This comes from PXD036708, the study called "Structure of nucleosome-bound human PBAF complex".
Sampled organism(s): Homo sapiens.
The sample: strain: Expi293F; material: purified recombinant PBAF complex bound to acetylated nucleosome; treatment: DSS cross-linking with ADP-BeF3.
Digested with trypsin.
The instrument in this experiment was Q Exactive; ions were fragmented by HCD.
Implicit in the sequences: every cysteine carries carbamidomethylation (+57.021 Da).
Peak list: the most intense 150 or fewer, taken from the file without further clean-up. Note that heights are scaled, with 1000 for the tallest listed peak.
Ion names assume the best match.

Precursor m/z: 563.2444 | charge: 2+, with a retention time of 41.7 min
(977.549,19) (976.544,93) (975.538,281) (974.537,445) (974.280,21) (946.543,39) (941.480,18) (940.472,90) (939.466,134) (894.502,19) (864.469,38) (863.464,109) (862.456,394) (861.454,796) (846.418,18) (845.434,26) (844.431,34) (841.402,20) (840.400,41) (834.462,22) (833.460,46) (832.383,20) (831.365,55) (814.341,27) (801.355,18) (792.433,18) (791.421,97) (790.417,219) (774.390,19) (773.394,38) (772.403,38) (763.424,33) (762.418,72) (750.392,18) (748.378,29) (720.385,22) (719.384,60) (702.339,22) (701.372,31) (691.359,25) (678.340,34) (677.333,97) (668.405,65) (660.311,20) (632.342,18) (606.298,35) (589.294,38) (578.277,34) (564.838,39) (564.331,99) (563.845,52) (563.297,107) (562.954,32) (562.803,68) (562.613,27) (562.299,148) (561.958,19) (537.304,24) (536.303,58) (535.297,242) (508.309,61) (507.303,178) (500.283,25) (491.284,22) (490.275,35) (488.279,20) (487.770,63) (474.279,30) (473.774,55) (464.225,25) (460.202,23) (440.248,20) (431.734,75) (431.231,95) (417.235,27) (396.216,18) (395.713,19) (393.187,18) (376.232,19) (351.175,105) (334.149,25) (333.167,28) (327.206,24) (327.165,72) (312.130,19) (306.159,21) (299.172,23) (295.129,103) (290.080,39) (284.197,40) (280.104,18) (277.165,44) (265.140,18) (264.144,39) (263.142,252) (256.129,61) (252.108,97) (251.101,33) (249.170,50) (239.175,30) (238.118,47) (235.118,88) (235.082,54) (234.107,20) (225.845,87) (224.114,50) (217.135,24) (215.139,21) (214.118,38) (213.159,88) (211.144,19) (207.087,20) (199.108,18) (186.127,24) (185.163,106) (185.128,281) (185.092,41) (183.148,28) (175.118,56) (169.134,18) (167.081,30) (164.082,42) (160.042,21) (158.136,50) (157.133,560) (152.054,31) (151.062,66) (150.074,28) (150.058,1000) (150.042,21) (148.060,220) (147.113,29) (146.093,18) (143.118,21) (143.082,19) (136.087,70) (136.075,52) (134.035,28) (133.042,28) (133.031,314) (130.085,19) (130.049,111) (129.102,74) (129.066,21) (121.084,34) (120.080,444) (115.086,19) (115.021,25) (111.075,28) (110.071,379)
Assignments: none
Suggested sequence: no reliable match
Observed mass: 1124.474 Da